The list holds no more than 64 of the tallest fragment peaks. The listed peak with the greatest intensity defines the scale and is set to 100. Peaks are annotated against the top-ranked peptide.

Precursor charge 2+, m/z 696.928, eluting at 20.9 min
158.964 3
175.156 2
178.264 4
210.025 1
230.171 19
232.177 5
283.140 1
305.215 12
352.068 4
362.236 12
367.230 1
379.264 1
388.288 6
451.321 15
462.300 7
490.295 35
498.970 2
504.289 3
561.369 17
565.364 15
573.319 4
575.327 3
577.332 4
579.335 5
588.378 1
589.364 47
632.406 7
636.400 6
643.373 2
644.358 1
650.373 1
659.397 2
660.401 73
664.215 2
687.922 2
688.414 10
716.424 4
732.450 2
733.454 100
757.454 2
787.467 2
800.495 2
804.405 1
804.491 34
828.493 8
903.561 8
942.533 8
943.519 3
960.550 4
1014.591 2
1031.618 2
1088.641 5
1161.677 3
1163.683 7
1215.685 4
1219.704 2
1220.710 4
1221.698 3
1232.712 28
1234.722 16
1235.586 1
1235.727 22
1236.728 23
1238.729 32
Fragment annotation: 283.140 = internal PAN, 305.215 = whole tag, 362.236 = b1, 367.230 = y4 2+, 451.321 = y1, 462.300 = a2, 490.295 = b2, 561.369 = a3, 565.364 = y2, 589.364 = b3, 632.406 = a4, 636.400 = y3, 643.373 = b4-NH3, 660.401 = b4, 687.922 = prec-H2O 2+, 688.414 = prec-NH3 2+, 716.424 = y4-NH3, 733.454 = y4, 757.454 = b5, 787.467 = y5-NH3, 800.495 = a6, 804.491 = y5, 828.493 = b6, 903.561 = y6, 942.533 = b7, 1014.591 = y7-NH3, 1031.618 = y7
Proposed peptide: [TMTpro]-GQVAPANK[TMTpro] (prob. 99%)
Theoretical neutral mass: 1391.8382 Da
Backbone bonds with an ion: 7 of 7
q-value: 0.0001
Protein: Synaptopodin (Synpo, Q8CC35)
Order taken from the database: none

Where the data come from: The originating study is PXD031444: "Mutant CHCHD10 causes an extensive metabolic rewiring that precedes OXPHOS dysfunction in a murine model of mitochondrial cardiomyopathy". Species sampled: Mus musculus. Recorded for this sample: material: heart. Digest: trypsin. These are HCD spectra acquired on Orbitrap Fusion Lumos.